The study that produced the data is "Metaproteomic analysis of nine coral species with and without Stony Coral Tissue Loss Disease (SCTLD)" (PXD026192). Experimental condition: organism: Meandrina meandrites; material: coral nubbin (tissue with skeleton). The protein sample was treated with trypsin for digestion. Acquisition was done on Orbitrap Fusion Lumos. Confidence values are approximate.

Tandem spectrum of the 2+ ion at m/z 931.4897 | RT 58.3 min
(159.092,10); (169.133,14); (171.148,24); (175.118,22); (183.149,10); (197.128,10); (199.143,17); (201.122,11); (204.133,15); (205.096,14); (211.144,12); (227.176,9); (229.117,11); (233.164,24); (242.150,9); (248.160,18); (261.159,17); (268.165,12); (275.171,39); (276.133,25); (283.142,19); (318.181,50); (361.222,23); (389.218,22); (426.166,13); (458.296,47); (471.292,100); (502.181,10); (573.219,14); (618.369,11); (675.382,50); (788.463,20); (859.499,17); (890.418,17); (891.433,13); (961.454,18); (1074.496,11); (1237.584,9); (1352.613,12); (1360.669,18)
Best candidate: IFGAIDEEQAIGFPVAGK - 99%
Mods: none
Chemical formula: C86H132N20O26
Monoisotopic mass: 1860.9622 Da
Cleavages seen: 10 of 17
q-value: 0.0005
Precursor neutral mass: 1860.965 Da
Peak labels: {"169.133": "int PV-CO", "197.128": "int PV", "201.122": "int ID-CO", "204.133": "y(2)", "205.096": "int FG", "229.117": "int ID", "233.164": "a(2)", "242.150": "int GAI", "261.159": "b(2)", "268.165": "int PVA", "275.171": "y(3)", "276.133": "int FGA", "318.181": "b(3)", "361.222": "a(4)", "389.218": "b(4)", "471.292": "y(5)", "502.181": "int DEEQ", "675.382": "y(7)", "788.463": "y(8)", "859.499": "y(9)", "1074.496": "b(10)", "1360.669": "y(13)"}